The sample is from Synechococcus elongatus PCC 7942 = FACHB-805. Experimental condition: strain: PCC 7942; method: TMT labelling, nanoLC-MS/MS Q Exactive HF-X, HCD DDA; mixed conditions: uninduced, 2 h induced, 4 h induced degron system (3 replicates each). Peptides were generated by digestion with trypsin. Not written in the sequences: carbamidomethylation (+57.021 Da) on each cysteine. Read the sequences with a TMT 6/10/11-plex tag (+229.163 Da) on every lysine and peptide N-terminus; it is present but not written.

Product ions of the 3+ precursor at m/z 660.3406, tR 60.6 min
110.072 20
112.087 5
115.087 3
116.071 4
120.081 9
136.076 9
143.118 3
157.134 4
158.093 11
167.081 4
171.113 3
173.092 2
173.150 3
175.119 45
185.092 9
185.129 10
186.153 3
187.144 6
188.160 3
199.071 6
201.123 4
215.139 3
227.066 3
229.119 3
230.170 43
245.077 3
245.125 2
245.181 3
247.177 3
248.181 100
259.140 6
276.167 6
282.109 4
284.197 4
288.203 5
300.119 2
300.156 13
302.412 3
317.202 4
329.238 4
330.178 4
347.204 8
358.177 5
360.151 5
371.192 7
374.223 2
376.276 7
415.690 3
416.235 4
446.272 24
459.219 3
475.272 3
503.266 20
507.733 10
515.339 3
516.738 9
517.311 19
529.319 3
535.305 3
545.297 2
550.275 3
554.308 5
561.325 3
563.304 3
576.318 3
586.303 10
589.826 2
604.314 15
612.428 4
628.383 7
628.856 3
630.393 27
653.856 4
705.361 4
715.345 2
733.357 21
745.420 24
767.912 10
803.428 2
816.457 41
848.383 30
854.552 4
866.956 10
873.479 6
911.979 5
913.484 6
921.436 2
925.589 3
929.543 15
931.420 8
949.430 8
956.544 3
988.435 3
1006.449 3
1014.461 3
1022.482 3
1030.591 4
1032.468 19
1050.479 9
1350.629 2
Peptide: SGETEDTTIADLAVATR (0.99)
Elemental formula: C79[13C]4H140N21[15N]O33; Monoisotopic mass: 1978.0058 Da; Intensity explained: 59%; Cleavages seen: 16 of 16; From protein: Enolase (eno, Q31QJ8); Position in protein: 369-385; Species: Synechococcus elongatus; Observed mass: 1978.000 Da; Stretches of unproven order: none
What each peak is:
112.087	R-NH3 immonium
143.118	int(AV-CO)
157.134	int(IA-CO)
158.093	y1-NH3+
171.113	int(AV)
173.092	int(AT)
175.119	y1+
185.129	int(IA)
187.144	int(TI-CO)
201.123	int(DL-CO)
215.139	int(TI)
227.066	int(ED-H2O)
229.119	int(DL)
230.170	cleaved tag
245.077	int(ED)
259.140	y2-NH3+
276.167	y2+
284.197	int(LAV)
300.156	int(IAD)
317.202	b1+
330.178	y3-NH3+
347.204	y3+
371.192	int(ADLA)
374.223	b2+
446.272	y4+
475.272	a3+
503.266	b3+
517.311	y5+
576.318	a4+
586.303	b4-H2O+
604.314	b4+
630.393	y6+
705.361	a5+
715.345	b5-H2O+
733.357	b5+
745.420	y7+
816.457	y8+
848.383	b6+
921.436	a7+
929.543	y9+
931.420	b7-H2O+
949.430	b7+
1022.482	a8+
1030.591	y10+
1032.468	b8-H2O+
1050.479	b8+